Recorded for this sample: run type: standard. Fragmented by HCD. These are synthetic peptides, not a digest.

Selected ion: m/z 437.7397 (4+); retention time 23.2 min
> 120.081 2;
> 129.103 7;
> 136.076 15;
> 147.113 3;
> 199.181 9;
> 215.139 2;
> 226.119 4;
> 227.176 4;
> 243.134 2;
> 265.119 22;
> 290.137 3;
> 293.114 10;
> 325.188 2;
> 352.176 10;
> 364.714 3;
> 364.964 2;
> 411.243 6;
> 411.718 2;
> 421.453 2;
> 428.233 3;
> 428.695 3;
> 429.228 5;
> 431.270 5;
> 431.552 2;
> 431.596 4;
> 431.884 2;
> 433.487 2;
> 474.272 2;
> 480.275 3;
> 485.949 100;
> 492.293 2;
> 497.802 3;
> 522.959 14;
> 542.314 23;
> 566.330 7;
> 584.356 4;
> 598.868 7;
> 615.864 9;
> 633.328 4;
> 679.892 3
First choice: YEPQVHIVRVGSAHR
Confidence: 90%
Other candidates: none close
Mods: none
Mass error: +1.1 ppm
Measured neutral mass: 1746.930 Da
Order taken from the database: Y1-E2, I7-R15
Marked peaks:
> 120.081 2 (?);
> 129.103 7 (?);
> 136.076 15 (imm Y);
> 147.113 3 (?);
> 199.181 9 (?);
> 215.139 2 (?);
> 226.119 4 (int. PQ);
> 227.176 4 (?);
> 243.134 2 (?);
> 265.119 22 (a2+);
> 290.137 3 (?);
> 293.114 10 (b2+);
> 325.188 2 (int. PQV);
> 352.176 10 (?);
> 364.714 3 (y13++++);
> 364.964 2 (y13++++ iso1);
> 411.243 6 (?);
> 411.718 2 (?);
> 421.453 2 (?);
> 428.233 3 (?);
> 428.695 3 (?);
> 429.228 5 (?);
> 431.270 5 (?);
> 431.552 2 (?);
> 431.596 4 (?);
> 431.884 2 (?);
> 433.487 2 (prec-NH3++++);
> 474.272 2 (?);
> 480.275 3 (?);
> 485.949 100 (y13+++);
> 492.293 2 (?);
> 497.802 3 (y9++);
> 522.959 14 (?);
> 542.314 23 (?);
> 566.330 7 (y10++);
> 584.356 4 (?);
> 598.868 7 (?);
> 615.864 9 (y11++);
> 633.328 4 (?);
> 679.892 3 (y12++)